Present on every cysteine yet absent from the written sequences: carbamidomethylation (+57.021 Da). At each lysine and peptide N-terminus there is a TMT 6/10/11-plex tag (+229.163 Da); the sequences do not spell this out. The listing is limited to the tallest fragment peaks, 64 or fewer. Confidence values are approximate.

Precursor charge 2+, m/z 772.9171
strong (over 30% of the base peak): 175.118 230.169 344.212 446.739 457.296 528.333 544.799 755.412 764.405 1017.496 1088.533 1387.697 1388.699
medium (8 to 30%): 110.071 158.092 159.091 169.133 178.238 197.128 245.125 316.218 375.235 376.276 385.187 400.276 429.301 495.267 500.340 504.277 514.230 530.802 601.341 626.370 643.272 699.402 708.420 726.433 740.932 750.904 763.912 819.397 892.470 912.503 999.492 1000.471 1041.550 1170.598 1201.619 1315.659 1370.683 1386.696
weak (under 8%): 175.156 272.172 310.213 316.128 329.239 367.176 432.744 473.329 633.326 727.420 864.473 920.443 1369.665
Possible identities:
- NLAPTWEELSR | 0.99
Modified residues: only the fixed ones | Precursor mass error: -0.1 ppm | Backbone bonds with an ion: 9 of 10 | Source protein: protein disulfide-isomerase (TXNDC5, A0ABI7XHH0) | Position in protein: 357-367 | Taxon: Felis catus | Measured neutral mass: 1543.820 Da
Marked peaks: [(158.092, "y1-NH3"), (159.091, "W immonium"), (175.118, "y1"), (230.169, "intact tag"), (245.125, "y2-NH3"), (316.128, "int(WE)"), (316.218, "a1"), (344.212, "b1"), (367.176, "int(PTW-H2O)"), (375.235, "y3"), (385.187, "int(PTW)"), (429.301, "a2"), (457.296, "b2"), (500.340, "a3"), (504.277, "y4"), (514.230, "int(PTWE)"), (528.333, "b3"), (643.272, "int(PTWEE)"), (708.420, "b5-H2O"), (726.433, "b5"), (763.912, "precursor-H2O(2+)"), (764.405, "precursor-NH3(2+)"), (819.397, "y6"), (912.503, "b6"), (920.443, "y7"), (999.492, "y8-H2O"), (1000.471, "y8-NH3"), (1017.496, "y8"), (1041.550, "b7"), (1088.533, "y9"), (1170.598, "b8"), (1201.619, "y10")]

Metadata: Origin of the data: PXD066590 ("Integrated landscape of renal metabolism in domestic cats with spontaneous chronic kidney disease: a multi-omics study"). The biological source of the sample is Felis catus. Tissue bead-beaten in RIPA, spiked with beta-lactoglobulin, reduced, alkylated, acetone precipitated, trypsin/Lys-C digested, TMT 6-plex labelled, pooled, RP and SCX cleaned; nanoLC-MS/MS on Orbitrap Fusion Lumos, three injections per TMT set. Experimental condition: material: kidney medulla. Proteolysis: trypsin. MS instrument: Orbitrap Fusion Lumos.